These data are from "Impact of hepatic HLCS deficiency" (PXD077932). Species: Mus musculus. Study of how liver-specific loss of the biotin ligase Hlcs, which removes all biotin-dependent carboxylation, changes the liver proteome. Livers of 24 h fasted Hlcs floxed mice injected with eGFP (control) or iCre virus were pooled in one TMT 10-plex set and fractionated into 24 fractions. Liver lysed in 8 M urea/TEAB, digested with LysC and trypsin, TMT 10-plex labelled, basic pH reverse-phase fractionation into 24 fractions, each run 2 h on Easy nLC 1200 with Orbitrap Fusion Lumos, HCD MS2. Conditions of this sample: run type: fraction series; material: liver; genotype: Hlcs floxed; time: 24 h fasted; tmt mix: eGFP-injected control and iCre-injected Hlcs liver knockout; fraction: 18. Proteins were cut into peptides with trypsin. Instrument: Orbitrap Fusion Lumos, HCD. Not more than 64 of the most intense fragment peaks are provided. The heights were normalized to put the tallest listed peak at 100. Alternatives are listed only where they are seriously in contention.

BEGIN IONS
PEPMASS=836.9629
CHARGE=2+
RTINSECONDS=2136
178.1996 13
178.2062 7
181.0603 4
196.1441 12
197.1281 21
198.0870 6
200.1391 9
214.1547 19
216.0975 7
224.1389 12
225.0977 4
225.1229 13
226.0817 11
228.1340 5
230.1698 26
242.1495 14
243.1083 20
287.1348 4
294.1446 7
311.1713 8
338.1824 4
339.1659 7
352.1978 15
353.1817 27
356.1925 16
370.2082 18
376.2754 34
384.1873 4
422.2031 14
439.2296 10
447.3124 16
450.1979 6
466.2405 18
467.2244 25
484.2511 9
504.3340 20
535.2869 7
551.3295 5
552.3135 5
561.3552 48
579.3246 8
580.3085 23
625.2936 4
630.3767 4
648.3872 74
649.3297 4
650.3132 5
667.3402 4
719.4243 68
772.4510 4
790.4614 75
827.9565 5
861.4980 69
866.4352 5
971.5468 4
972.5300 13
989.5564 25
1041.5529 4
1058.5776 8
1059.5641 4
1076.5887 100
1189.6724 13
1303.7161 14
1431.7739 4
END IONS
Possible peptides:
1. QLQNISQAAASGGAK[TMT6plex] (99%)
Calculated mass: 1671.9107 Da
Share of listed intensity explained: 84%
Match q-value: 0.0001
Source protein: Cytoplasmic dynein 1 heavy chain 1 (Dync1h1, Q9JHU4)
Position in protein: 4486-4500
Assigned peaks:
376.2754,y1
447.3124,y2
504.3340,y3
561.3552,y4
648.3872,y5
719.4243,y6
790.4614,y7
861.4980,y8
989.5564,y9
1076.5887,y10
1189.6724,y11
1303.7161,y12
1431.7739,y13
242.1495,b2
370.2082,b3
484.2511,b4
630.3767,y5-H2O
772.4510,y7-H2O
971.5468,y9-H2O
972.5300,y9-NH3
1058.5776,y10-H2O
1059.5641,y10-NH3
224.1389,b2-H2O
225.1229,b2-NH3
352.1978,b3-H2O
353.1817,b3-NH3
466.2405,b4-H2O
467.2244,b4-NH3
579.3246,b5-H2O
580.3085,b5-NH3
667.3402,b6-NH3
866.4352,b8-NH3
214.1547,a2
827.9565,prec-H2O^2
198.0870,int SQ-H2O
200.1391,int NI-CO
216.0975,int SQ
228.1340,int NI
243.1083,int QN
287.1348,int SQA
356.1925,int LQN
230.1698,tag ion